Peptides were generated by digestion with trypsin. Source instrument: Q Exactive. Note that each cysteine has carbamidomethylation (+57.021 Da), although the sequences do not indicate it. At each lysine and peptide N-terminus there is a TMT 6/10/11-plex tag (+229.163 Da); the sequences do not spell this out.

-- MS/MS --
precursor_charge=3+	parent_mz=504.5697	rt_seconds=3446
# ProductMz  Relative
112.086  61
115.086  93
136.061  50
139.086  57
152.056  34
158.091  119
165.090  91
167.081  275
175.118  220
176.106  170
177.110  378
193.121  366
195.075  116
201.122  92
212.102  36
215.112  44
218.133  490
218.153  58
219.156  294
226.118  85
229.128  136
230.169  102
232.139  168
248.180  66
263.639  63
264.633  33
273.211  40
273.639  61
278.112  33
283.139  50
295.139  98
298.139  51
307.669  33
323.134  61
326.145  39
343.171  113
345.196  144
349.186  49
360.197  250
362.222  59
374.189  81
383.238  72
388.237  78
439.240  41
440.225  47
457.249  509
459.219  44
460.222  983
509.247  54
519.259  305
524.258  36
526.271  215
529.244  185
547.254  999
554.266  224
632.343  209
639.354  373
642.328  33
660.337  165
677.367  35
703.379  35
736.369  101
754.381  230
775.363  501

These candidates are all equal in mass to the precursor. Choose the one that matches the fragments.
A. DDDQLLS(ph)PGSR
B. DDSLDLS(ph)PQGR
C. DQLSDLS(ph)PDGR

Final answer: B, DDSLDLS(ph)PQGR.

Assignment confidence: confident
Assigned peaks: [(112.09, "Imm-R-NH3"), (158.09, "y1-NH3"), (175.12, "y1"), (201.12, "internal SL"), (215.11, "y2-NH3"), (226.12, "internal PQ"), (229.13, "y4++"), (230.17, "tag ion"), (232.14, "y2"), (263.64, "y5-H3PO4++"), (283.14, "internal PQG"), (343.17, "y3-NH3"), (345.20, "b1"), (360.20, "y3"), (439.24, "y4-H2O"), (440.23, "y4-NH3"), (457.25, "y4"), (460.22, "b2"), (519.26, "a3"), (526.27, "y5-H3PO4"), (529.24, "b3-H2O"), (547.25, "b3"), (632.34, "a4"), (639.35, "y6-H3PO4"), (642.33, "b4-H2O"), (660.34, "b4"), (754.38, "y7-H3PO4"), (775.36, "b5")]